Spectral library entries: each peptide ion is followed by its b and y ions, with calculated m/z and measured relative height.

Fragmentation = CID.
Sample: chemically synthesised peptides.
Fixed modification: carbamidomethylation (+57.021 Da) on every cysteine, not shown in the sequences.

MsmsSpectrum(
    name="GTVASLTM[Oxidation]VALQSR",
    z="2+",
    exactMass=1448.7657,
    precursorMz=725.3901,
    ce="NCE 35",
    mz_values=[258.14, 262.15, 329.18, 390.21, 416.21, 503.29, 517.79, 529.30, 561.30, 574.33, 596.82, 630.35, 646.36, 673.40, 696.88, 777.38, 820.43, 876.45, 921.48, 947.49, 1034.57, 1060.57, 1121.60, 1188.63, 1192.64, 1275.66],
    intensity_values=[1, 36, 7, 65, 3, 100, 1, 12, 4, 54, 12, 7, 7, 28, 3, 10, 22, 23, 51, 54, 12, 38, 28, 54, 4, 13],
    label=["b3", "y2", "b4", "y3", "b5", "y4", "y9²⁺", "b6", "y10²⁺", "y5", "y11²⁺", "b7", "y12²⁺", "y6", "y13²⁺", "b8", "y7", "b9", "y8", "b10", "y9", "b11", "y10", "b12", "y11", "b13"]
)

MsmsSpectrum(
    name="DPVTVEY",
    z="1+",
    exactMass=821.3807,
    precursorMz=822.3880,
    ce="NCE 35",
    mz_values=[311.12, 312.16, 413.20, 511.24, 512.27, 610.31, 641.31, 707.36],
    intensity_values=[3, 7, 15, 8, 23, 1, 100, 2],
    label=["y2", "b3", "b4", "y4", "b5", "y5", "b6", "y6"]
)

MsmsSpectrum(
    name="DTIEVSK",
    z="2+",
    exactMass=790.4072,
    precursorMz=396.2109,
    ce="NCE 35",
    mz_values=[147.11, 217.08, 234.14, 288.17, 330.17, 333.21, 338.70, 459.21, 462.26, 558.28, 575.34, 645.31],
    intensity_values=[4, 39, 9, 4, 6, 9, 4, 4, 48, 4, 100, 4],
    label=["y1", "b2", "y2", "y5²⁺", "b3", "y3", "y6²⁺", "b4", "y4", "b5", "y5", "b6"]
)

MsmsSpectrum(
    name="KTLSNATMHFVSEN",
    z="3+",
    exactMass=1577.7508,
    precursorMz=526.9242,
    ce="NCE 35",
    mz_values=[172.12, 262.10, 349.14, 358.70, 448.20, 482.71, 492.75, 518.23, 566.28, 615.35, 659.33, 716.39, 723.86, 725.84, 732.33],
    intensity_values=[1, 3, 17, 2, 1, 7, 2, 4, 5, 66, 29, 2, 100, 7, 1],
    label=["b3²⁺", "y2", "y3", "b7²⁺", "y4", "y8²⁺", "b9²⁺", "y9²⁺", "b10²⁺", "b6", "b12²⁺", "b7", "b13²⁺", "y13²⁺", "y6"]
)

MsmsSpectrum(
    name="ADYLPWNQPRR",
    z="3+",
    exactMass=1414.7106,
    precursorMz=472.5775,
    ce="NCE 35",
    mz_values=[175.12, 187.07, 350.13, 428.27, 463.22, 477.26, 533.80, 615.33, 672.84],
    intensity_values=[2, 8, 14, 4, 19, 17, 19, 100, 6],
    label=["y1", "b2", "b3", "y3", "b4", "y7²⁺", "y8²⁺", "y9²⁺", "y10²⁺"]
)

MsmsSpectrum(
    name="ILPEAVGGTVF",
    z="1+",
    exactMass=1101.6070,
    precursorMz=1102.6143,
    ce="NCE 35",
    mz_values=[524.31, 579.31, 623.38, 650.35, 680.40, 737.42, 838.47, 876.45, 937.54],
    intensity_values=[4, 6, 29, 4, 8, 14, 31, 100, 100],
    label=["b5", "y6", "b6", "y7", "b7", "b8", "b9", "y9", "b10"]
)

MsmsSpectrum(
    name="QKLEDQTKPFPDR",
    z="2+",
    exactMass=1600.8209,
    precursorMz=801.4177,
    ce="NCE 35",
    mz_values=[370.24, 387.20, 499.29, 534.27, 614.31, 631.32, 673.34, 714.36, 737.39, 742.37, 759.41, 843.42, 860.46, 971.52, 988.52, 1068.57, 1103.55, 1215.64, 1232.59, 1345.67, 1427.72],
    intensity_values=[5, 24, 10, 7, 24, 100, 31, 5, 21, 10, 24, 7, 10, 33, 79, 5, 21, 5, 12, 17, 29],
    label=["b3", "y3", "b4", "y4", "b5", "y5", "y11²⁺", "b12²⁺", "y12²⁺", "b6", "y6", "b7", "y7", "b8", "y8", "b9", "y9", "b10", "y10", "y11", "b12"]
)

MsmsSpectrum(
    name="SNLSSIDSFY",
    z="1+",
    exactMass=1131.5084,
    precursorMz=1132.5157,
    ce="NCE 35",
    mz_values=[402.20, 489.23, 531.21, 602.31, 644.29, 717.34, 731.32, 804.37, 818.36, 931.44, 951.44],
    intensity_values=[3, 2, 14, 13, 6, 16, 8, 20, 11, 8, 100],
    label=["b4", "b5", "y4", "b6", "y5", "b7", "y6", "b8", "y7", "y8", "b9"]
)

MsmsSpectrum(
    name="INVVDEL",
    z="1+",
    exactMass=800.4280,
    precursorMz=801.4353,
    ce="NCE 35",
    mz_values=[228.13, 327.20, 376.17, 426.27, 475.24, 541.30, 574.31, 670.34, 688.35],
    intensity_values=[4, 24, 2, 34, 14, 34, 15, 100, 2],
    label=["b2", "b3", "y3", "b4", "y4", "b5", "y5", "b6", "y6"]
)

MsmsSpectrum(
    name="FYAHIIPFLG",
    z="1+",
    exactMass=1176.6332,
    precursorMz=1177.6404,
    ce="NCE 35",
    mz_values=[433.24, 519.24, 546.33, 632.32, 745.40, 796.47, 867.51, 989.52, 1102.61],
    intensity_values=[1, 6, 3, 38, 100, 4, 1, 11, 33],
    label=["y4", "b4", "y5", "b5", "b6", "y7", "y8", "b8", "b9"]
)